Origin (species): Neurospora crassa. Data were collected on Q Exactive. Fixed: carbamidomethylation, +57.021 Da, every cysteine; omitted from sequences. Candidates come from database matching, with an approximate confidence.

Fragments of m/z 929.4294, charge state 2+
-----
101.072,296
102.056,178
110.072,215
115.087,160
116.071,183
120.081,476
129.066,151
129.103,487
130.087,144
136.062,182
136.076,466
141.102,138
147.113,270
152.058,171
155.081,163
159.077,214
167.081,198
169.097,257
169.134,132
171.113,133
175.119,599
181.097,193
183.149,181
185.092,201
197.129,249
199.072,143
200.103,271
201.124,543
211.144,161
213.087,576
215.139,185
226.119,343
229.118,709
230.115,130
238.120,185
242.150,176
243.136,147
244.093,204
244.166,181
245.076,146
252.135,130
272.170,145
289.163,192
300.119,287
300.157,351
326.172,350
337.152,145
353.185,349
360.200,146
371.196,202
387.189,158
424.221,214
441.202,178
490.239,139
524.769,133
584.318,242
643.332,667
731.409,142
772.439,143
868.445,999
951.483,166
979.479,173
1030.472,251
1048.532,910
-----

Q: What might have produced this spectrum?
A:
#1 DLASPDLPT(ph)PGAPWAGGR	0.99

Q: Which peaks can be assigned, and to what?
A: y1+ = 175.119, y3+ = 289.163, y4+ = 360.200, y6+ = 643.332, y9+ = 868.445, b2+ = 229.118, b3+ = 300.157, b4+ = 387.189, y10-H3PO4+ = 951.483, y11-H3PO4+ = 1048.532, y11-H3PO4++ = 524.769, a2+ = 201.124, internal PGA = 226.119, internal SPD = 300.119, internal PDL = 326.172